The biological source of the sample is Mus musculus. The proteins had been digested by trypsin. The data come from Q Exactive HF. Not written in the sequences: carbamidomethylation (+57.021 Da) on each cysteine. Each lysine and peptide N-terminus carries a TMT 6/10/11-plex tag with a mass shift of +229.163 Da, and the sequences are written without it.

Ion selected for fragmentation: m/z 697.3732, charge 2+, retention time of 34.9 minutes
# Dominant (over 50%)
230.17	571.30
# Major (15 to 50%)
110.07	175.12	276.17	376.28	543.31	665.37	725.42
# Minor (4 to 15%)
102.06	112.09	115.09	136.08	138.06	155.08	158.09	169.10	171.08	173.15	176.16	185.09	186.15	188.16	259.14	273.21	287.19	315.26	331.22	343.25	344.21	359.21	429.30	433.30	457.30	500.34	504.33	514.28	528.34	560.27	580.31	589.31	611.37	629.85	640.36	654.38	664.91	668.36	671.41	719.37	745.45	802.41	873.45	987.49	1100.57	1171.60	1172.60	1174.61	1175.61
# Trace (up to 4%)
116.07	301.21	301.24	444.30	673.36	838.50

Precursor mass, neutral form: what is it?
That works out to 1392.732 Da: (m/z − 1.00728) × 2.

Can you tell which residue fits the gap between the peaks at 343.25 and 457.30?
Gap 114.05: asparagine (N), residue mass 114.04.

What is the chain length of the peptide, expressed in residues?
The peptide is 10 residues long.

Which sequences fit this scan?
LNAM[+15.9949]NISETR
Conf.: 99%

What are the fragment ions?
230.17 is intact tag; 276.17 is y2; 665.37 is p-CH4SO++; 175.12 is y1; 725.42 is b5-CH4SO; 315.26 is a1; 343.25 is b1; 457.30 is b2; 528.34 is b3; 987.49 is y9-CH4SO; 429.30 is a2; 158.09 is y1-NH3; 259.14 is y2-NH3; 611.37 is b4-CH4SO; 1100.57 is b8-H2O; 719.37 is y6; 500.34 is a3; 112.09 is Imm-R-NH3; 802.41 is y7-CH4SO; 873.45 is y8-CH4SO; 102.06 is Imm-E; 838.50 is b6-CH4SO

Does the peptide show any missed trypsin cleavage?
No.

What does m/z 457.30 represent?
The ion at m/z 457.30 is b2, corresponding to the first 2 residues (LN), charge 1+.

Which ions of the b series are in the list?
b1, b2 and b3.